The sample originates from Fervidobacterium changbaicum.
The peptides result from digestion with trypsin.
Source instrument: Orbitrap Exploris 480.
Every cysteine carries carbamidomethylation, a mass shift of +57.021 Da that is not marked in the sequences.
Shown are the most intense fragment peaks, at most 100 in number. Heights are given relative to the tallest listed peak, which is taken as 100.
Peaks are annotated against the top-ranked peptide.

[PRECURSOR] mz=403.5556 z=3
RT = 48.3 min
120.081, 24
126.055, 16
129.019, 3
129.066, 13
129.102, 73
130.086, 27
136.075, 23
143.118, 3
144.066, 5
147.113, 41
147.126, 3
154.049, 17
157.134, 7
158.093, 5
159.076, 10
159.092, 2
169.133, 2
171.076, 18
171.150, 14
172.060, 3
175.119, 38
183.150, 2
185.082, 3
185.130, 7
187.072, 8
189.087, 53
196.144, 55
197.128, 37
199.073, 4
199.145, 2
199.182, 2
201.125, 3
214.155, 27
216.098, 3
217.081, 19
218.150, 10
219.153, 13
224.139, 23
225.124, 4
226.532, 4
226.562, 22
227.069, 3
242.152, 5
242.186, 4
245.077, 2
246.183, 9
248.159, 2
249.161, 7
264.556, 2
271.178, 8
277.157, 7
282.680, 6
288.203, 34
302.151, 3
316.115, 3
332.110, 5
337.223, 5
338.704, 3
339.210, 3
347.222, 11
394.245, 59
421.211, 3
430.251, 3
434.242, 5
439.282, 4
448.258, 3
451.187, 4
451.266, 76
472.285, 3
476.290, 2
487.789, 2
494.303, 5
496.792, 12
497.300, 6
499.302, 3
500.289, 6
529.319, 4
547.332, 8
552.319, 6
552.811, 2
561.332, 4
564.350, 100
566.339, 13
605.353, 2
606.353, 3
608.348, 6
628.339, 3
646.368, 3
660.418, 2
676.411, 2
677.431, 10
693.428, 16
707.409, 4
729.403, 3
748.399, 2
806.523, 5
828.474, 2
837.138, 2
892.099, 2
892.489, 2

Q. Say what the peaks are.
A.
y1 147.113
y2 246.183
y3 347.222
y4 494.303
y6 693.428
y7 806.523
y8++ 439.282
y9++ 496.792
b2 217.081
b3 332.110
y1-H2O 129.102
y1-NH3 130.086
y4-H2O 476.290
y5-H2O 547.332
y6-NH3 676.411
y6-NH3++ 338.704
y9-H2O++ 487.789
y10-H2O++ 552.319
y10-NH3++ 552.811
b2-H2O 199.073
a2 189.087
int EDA 316.115
int KAFT 448.258
immonium F 120.081

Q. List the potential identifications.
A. SEDALKAFTVK
Certainty: firm